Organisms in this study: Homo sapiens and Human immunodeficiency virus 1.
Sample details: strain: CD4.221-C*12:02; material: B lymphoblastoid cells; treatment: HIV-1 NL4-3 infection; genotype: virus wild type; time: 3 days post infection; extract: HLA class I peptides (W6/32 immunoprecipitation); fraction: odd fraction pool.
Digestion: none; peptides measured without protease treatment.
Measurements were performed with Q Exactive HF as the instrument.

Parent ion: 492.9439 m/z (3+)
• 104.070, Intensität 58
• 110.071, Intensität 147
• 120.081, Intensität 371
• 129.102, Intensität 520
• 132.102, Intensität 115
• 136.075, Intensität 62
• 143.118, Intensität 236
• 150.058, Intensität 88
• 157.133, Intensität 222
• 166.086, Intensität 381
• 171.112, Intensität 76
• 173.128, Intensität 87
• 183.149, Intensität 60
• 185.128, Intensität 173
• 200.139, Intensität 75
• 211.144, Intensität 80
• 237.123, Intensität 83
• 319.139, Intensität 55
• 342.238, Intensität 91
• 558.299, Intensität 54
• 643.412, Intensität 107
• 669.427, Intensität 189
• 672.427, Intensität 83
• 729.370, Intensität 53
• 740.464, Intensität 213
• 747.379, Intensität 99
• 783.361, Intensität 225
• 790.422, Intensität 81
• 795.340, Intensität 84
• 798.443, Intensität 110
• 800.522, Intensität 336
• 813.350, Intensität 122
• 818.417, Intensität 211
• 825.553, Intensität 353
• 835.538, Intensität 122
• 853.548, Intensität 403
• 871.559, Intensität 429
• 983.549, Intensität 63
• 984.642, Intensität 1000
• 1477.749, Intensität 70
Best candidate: IAKQATGGAAKVSQF
Certainty: 60%
Lower-ranked matches: none
Observed mass: 1475.810 Da
Assigned peaks: 120.081 (Imm-F) | 157.133 (a2) | 166.086 (y1) | 185.128 (b2) | 790.422 (y8-17) | 798.443 (b9)
Further peaks fit a co-eluting peptide: IAKKTTPLL, 2+, precursor 492.83. Ions: 132.102 (y1) | 342.238 (y3) | 643.412 (b6) | 672.427 (y6) | 740.464 (b7) | 800.522 (y7) | 853.548 (b8) | 871.559 (y8)